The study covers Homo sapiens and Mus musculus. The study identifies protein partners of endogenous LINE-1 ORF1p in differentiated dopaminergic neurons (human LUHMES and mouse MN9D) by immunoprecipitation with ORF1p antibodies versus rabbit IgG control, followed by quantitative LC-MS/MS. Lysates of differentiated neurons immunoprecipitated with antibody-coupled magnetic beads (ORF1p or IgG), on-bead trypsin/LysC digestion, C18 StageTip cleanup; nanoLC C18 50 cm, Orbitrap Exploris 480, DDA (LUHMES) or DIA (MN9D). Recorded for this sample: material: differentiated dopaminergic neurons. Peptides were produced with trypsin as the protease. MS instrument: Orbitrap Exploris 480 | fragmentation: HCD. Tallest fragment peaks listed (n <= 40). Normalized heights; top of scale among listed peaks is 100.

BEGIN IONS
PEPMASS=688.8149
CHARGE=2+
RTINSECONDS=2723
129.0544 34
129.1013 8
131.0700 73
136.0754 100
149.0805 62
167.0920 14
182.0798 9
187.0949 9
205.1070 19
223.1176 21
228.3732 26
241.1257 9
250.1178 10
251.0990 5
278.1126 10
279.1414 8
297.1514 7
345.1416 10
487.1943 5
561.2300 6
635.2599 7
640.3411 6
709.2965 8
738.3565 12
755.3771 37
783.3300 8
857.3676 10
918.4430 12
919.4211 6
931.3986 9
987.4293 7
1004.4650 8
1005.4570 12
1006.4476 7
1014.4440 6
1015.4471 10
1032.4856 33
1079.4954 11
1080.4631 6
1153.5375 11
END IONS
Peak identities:
| m/z | ion |
|---|---|
| 182.0798 | y1+ +Y |
| 345.1416 | y2+ +Y |
| 640.3411 | b5+ |
| 755.3771 | b6+ +D |
| 918.4430 | b7+ +Y |
| 1032.4856 | b8+ +N |
| 738.3565 | b6-NH3+ |
| 1015.4471 | b8-NH3+ |
| 136.0754 | immonium Y |
Proposed sequence: QRQNLDYNYY
Confidence in the match: firm, 99%
Other possibilities: none found
Modified residues: none | Molecular formula: C61H85N17O20 | Error: -0.3 ppm | Cleavages seen: 5 of 9 | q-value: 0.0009 | Neutral mass: 1375.615 Da